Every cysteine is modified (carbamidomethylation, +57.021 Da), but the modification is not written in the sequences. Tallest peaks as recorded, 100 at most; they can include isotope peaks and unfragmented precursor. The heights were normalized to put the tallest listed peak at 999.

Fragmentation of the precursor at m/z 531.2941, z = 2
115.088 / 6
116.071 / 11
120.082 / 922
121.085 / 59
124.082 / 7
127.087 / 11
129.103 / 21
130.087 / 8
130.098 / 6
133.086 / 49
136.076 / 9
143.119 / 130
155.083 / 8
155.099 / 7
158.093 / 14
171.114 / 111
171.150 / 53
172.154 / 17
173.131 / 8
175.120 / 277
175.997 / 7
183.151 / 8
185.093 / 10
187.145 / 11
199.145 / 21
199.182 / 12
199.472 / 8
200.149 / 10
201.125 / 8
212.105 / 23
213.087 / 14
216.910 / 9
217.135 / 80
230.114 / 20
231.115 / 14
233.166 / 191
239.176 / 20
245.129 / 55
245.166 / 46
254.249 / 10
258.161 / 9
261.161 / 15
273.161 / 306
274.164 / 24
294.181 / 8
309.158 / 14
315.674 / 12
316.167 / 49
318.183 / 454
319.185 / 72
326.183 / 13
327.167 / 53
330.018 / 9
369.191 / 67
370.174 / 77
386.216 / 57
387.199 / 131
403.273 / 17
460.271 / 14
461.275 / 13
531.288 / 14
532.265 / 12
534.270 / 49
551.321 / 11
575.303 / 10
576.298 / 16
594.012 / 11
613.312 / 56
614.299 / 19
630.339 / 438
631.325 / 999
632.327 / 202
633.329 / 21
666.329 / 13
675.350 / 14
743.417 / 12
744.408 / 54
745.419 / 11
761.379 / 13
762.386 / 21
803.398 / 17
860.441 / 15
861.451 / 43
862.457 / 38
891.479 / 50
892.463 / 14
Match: GLFIPFPN(+0.98)R (0.99)
Molecular formula: C52H76N12O12 | Error: +2.9 ppm | Intensity explained: 70% | Protein: Leucine-rich repeat-containing protein 36 (LRRC36, Q1X8D7) | Protein positions: 197-205 | Order not shown by the fragments: G1-L2, P7-N8
Labelled peaks: y1 (175.120); y3 (387.199); y4 (534.270); y5 (631.325); y5++ (316.167); y6 (744.408); y7 (891.479); b2 (171.114); b3 (318.183); y1-NH3 (158.093); y3-H2O (369.191); y3-NH3 (370.174); y5-NH3 (614.299); a2 (143.119); internal-PN(+0.98)-CO (185.093); internal-PN(+0.98) (213.087); internal-PF-CO (217.135); internal-LF-CO (233.166); internal-PF (245.129); internal-LF (261.161); imm(F) (120.082); imm(F) iso1 (121.085); b3 iso1 (319.185); y5 iso1 (632.327); y5 iso2 (633.329)

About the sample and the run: The origin of the sample is Homo sapiens. Enzyme: trypsin. MS/MS fragmentation: HCD.